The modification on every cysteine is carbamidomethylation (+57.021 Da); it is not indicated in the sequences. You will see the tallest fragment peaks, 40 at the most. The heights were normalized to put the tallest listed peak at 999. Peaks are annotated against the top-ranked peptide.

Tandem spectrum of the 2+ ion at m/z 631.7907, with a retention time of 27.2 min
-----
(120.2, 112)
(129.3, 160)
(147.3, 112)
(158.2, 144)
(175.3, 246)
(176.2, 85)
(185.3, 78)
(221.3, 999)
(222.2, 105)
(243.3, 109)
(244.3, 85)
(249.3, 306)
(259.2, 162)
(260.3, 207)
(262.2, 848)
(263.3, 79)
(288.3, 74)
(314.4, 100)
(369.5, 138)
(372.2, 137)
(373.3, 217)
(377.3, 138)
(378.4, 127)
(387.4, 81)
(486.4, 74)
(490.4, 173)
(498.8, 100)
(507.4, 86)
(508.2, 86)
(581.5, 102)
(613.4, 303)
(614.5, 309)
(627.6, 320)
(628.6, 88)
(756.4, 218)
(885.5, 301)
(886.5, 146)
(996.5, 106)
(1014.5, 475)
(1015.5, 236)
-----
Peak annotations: 175.3 = y1 +R | 262.2 = y2 +S | 377.3 = y3 +D | 490.4 = y4 +L | 627.6 = y5 +H | 314.4 = y5^2+ | 756.4 = y6 +E | 885.5 = y7 +E | 1014.5 = y8 +E | 508.2 = y8^2+ | 581.5 = y9^2+ +F | 249.3 = b2 +TF | 507.4 = b4 +EE | 387.4 = b6^2+ +EH | 158.2 = y1-17 | 996.5 = y8-18 | 498.8 = y8-18^2+ | 221.3 = a2 | 120.2 = Imm-F | 628.6 = y5 isotope | 1015.5 = y8 isotope
Candidates: {"TFEEEHLDSR": "firm"}
Mods: none
Formula: C53H79N15O21
Theoretical neutral mass: 1261.5575 Da
Bond coverage: 9 of 9
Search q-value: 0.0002
From protein: Uncharacterized protein (Tb11.01.6740, Q381S5)
Neutral mass: 1261.567 Da
Residues whose order the peaks leave open: none

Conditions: The sample is from Trypanosoma brucei. Protease for the digest: trypsin. Spectra were acquired by HCD fragmentation; the instrument was Orbitrap Fusion Lumos. Low-resolution MS/MS; allow 0.5 m/z on fragment masses.